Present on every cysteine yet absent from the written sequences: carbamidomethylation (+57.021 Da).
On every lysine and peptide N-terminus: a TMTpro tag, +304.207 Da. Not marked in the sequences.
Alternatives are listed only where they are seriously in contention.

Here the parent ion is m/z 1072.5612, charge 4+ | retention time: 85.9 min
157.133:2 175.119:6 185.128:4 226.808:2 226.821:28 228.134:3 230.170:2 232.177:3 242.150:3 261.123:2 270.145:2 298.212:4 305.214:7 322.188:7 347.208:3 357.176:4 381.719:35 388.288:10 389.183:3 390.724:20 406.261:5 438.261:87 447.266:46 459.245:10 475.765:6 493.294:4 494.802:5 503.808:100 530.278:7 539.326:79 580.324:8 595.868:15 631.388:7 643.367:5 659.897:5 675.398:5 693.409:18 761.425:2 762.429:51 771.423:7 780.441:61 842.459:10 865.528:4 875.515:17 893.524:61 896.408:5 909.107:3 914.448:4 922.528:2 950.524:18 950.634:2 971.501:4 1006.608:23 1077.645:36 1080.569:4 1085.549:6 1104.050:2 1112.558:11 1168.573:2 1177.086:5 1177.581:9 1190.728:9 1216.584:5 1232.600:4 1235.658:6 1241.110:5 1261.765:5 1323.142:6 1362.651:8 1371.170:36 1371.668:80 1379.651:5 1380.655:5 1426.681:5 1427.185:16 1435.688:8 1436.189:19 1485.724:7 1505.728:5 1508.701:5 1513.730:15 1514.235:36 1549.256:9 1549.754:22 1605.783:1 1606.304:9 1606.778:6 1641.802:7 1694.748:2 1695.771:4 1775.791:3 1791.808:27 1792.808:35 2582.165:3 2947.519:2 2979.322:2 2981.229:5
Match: TSSLSILAIAGVEPYQEKPGEEYMNEAQLAHFR - firm
Modifications: only the fixed ones; Explained intensity: 60%; Bonds covered: 29 of 32
What each peak is: 157.133 [LA-CO internal], 175.119 [y1], 185.128 [LA internal], 228.134 [AGV internal], 242.150 [QL internal], 261.123 [PY internal], 298.212 [ILA internal], 305.214 [whole tag], 322.188 [y2], 357.176 [AGVE internal], 389.183 [PYQ internal], 406.261 [b1], 459.245 [y3], 493.294 [b2], 530.278 [y4], 580.324 [b3], 643.367 [y5], 675.398 [b4-H2O], 693.409 [b4], 762.429 [b5-H2O], 771.423 [y6], 780.441 [b5], 842.459 [y7], 865.528 [a6], 875.515 [b6-H2O], 893.524 [b6], 896.408 [y15++], 914.448 [y20+++], 950.524 [PYQEK internal], 971.501 [y8], 1006.608 [b7], 1077.645 [b8], 1085.549 [y9], 1104.050 [y16-NH3++], 1112.558 [y16++], 1168.573 [y17-NH3++], 1177.086 [y17++], 1177.581 [y17++ isotope], 1190.728 [b9], 1216.584 [y10], 1232.600 [y18-NH3++], 1241.110 [y18++], 1261.765 [b10], 1371.170 [y20++], 1371.668 [y20++ isotope], 1379.651 [y11], 1380.655 [y11 isotope], 1426.681 [y21-H2O++], 1427.185 [y21-NH3++], 1435.688 [y21++], 1436.189 [y21++ isotope], 1508.701 [y12], 1513.730 [y23++], 1514.235 [y23++ isotope], 1549.256 [y24++], 1549.754 [y24++ isotope], 1605.783 [y25++], 1694.748 [y14], 1791.808 [y15], 1792.808 [y15 isotope]

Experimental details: The protein sample was treated with trypsin for digestion. The instrument in this experiment was Orbitrap Fusion Lumos.